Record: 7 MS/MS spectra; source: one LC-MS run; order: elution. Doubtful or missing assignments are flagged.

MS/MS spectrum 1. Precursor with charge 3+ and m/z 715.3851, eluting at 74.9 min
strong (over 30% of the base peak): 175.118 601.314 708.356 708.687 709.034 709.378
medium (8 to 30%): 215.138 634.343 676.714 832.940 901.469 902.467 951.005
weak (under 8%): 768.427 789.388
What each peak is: 175.12: y1 | 215.14: a2 | 601.31: y15^3 | 634.34: y16^3 | 709.03: parent-H2O^3 | 709.38: parent-NH3^3 | 768.43: y13^2 | 789.39: y7 | 832.94: y14^2 | 901.47: y15^2 | 902.47: y8 | 951.01: y16^2
Top candidate: EIVHELNRHIIGQDDAKR picked at isotope +1 [fairly confident, 90%]

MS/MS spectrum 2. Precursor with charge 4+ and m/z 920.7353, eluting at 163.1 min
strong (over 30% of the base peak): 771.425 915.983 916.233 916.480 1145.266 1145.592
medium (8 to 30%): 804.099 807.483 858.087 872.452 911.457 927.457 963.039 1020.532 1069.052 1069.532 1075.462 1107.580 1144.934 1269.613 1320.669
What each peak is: 771.43: y13^2 | 807.48: b8 | 915.98: parent-NH3^4 | 916.23: parent-NH3^4+i | 916.48: parent-NH3^4+2i | 927.46: b19^2 | 1069.05: b22^2 | 1144.93: b33^3 | 1145.27: b33^3+i | 1145.59: b33^3+2i | 1269.61: b12
Top candidate: ARPVGVLNMTDDGGGDAKVIAVPHDKLSQLYVDVK picked at isotope +2 [tentative, 50%]; alternatively ARPVGVLNMTDDGGGDAKVIAVPHDKLSQ[+0.9840]LYVDVK picked at isotope +1 [doubtful, 5%]
A deamidated peptide is hard to tell from a heavier isotope of the unmodified one.

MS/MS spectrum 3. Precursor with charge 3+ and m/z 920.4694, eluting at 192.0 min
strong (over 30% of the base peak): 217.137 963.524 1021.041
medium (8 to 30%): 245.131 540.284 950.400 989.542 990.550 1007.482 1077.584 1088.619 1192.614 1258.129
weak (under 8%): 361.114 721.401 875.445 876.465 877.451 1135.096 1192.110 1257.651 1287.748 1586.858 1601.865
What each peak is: 217.14: a2 | 245.13: b2 | 721.40: y7 | 1135.10: y21^2 | 1192.11: y22^2 | 1192.61: y22^2+i | 1257.65: y23^2 | 1287.75: y12 | 1601.87: y15
Top candidate: MLMNNLDPEVAENPKELVVYGGIGR picked at isotope +1 [leaning, 80%]; alternatively MLMN[+0.9840]NLDPEVAENPKELVVYGGIGR [doubtful, 10%]
A deamidated peptide is hard to tell from a heavier isotope of the unmodified one.

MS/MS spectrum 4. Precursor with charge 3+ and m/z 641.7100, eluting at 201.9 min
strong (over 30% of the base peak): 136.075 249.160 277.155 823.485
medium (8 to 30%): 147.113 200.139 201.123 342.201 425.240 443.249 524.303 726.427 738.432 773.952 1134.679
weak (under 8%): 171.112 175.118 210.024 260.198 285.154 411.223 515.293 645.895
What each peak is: 136.08: imm(Y) | 147.11: y1 | 171.11: int VA | 249.16: a2 | 260.20: y2 | 277.16: b2 | 285.15: int VAN | 645.90: y11^2 | 738.43: y13^2 | 773.95: y14^2 | 823.49: y15^2 | 1134.68: y9
Top candidate: YIVANAGVLLTRVEYLK picked at isotope +1 [fairly confident, 90%]

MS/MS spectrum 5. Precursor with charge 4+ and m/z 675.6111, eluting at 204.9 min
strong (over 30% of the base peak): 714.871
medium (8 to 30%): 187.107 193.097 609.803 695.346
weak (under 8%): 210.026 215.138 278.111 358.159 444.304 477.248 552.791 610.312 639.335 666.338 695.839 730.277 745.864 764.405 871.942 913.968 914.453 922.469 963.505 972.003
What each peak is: 187.11: b2 | 358.16: int LDE | 444.30: y3 | 609.80: y11^2 | 639.34: b6-H2O | 666.34: y12^2 | 714.87: y13^2 | 764.41: y14^2 | 871.94: y16^2 | 913.97: y17-NH3^2 | 922.47: y17^2 | 963.51: y18-NH3^2 | 972.00: y18^2
Top candidate: SVLDELVVTNTVPLSAAAQAC[+57.0215]DRIR picked at isotope +1 [fairly confident, 90%]

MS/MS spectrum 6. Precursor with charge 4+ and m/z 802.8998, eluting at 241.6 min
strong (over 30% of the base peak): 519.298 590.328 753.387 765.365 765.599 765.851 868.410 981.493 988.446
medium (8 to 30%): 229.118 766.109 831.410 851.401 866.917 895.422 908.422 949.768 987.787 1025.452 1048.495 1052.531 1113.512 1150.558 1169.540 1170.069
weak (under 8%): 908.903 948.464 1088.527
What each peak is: 229.12: b2 | 519.30: y5 | 590.33: y6 | 753.39: y7 | 831.41: y16-H2O^2 | 851.40: y8-NH3 | 866.92: y17-H2O^2 | 868.41: y8 | 908.42: b17^2 | 948.46: b8 | 981.49: y9 | 1052.53: y10
Top candidate: LDLSFAWDNRPAAAGDDLNLALDYASVSAR picked at isotope +1 [fairly confident, 85%]

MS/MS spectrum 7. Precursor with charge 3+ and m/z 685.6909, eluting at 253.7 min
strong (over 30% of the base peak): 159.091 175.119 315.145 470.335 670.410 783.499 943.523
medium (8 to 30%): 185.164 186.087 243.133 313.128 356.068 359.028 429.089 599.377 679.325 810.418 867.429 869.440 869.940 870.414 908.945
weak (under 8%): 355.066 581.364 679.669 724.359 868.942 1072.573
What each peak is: 159.09: imm(W) | 186.09: int NA | 243.13: int LE | 315.15: b3 | 470.34: y4 | 599.38: y5 | 670.41: y6 | 783.50: y7 | 870.41: b8 | 943.52: y8 | 1072.57: y9
Top candidate: AGWINAEQLEC[+57.0215]LAQ[+0.9840]PLLK [fairly confident, 90%]

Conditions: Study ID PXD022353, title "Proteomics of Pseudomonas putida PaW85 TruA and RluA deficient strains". The sample was prepared from Pseudomonas putida KT2440. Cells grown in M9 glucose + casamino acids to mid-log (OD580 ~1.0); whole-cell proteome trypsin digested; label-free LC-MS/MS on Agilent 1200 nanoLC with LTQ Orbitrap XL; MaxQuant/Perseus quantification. The sample: strain: PaW85 (KT2440 isogenic); material: whole cells; genotype: truA deletion; medium: M9 glucose + casamino acids; time: mid-log phase. The protein sample was treated with trypsin for digestion. For these measurements the instrument was LTQ Orbitrap XL.